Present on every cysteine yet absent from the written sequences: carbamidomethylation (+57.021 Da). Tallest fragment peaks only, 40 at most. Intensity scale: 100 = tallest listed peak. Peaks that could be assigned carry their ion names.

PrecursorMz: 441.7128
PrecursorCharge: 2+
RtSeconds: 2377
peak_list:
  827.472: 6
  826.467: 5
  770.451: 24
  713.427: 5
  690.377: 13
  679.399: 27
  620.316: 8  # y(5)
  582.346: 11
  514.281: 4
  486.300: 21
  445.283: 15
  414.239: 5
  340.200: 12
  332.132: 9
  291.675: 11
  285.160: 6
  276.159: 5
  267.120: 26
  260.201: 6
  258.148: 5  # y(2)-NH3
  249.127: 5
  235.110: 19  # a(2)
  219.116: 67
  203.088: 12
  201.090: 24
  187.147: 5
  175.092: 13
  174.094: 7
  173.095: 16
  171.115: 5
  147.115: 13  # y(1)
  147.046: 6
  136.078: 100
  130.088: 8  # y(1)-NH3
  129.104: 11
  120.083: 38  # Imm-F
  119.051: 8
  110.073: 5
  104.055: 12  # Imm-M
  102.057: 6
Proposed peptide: DFDVMQK
Assignment confidence: fairly confident
Theoretical neutral mass: 881.3953 Da
Mass error: +17.8 ppm
Backbone bonds with an ion: 2 of 6
Order not shown by the fragments: D1-F2, D3-Q6

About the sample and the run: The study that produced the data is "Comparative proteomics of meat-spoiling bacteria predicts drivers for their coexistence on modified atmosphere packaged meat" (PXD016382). Sample conditions: material: bacterial cells; medium: meat simulation medium; time: exponential growth phase. Proteolysis was carried out with trypsin. Instrument used: Q Exactive HF-X. Fragmentation used: HCD.